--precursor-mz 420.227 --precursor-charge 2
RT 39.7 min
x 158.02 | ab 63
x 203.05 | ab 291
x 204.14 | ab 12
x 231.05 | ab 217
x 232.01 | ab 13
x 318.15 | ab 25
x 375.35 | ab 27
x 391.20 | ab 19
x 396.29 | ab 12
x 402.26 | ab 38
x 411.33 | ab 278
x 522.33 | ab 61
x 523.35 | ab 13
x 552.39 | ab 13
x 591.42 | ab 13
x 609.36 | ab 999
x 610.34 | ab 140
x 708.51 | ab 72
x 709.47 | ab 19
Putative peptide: MVSFTVR (confidence 99%)
Explained intensity: 95%
Backbone bonds with an ion: 4 of 6
Assigned peaks: [(375.35, "y3"), (522.33, "y4"), (609.36, "y5"), (708.51, "y6"), (231.05, "b2"), (318.15, "b3"), (158.02, "y1-NH3"), (203.05, "a2"), (411.33, "prec-H2O²⁺"), (523.35, "y4 isotope"), (610.34, "y5 isotope"), (709.47, "y6 isotope")]

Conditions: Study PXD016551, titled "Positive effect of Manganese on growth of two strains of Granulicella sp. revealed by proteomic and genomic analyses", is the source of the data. The sample under study is from Granulicella sp. The study tests how manganese, the trace element that best enhanced growth, changes the cytosolic proteome of two Acidobacteria strains (Granulicella sp. 5B5 and WH15) isolated from decaying wood. Cultures grown in PSYL5 medium with MnCl2 or without trace elements were harvested at day 4 in triplicate, and protein lanes were cut into gel slices for LC-MS/MS. Recorded for this sample: strain: 5B5; genome: CP046444; material: cells (cytosolic protein extract); time: day 4 of growth; medium: PSYL5 medium. Peptides were produced with trypsin as the protease. Acquisition details: instrument LTQ Orbitrap Velos, fragmentation CID. Fragment tolerance: 0.5 m/z.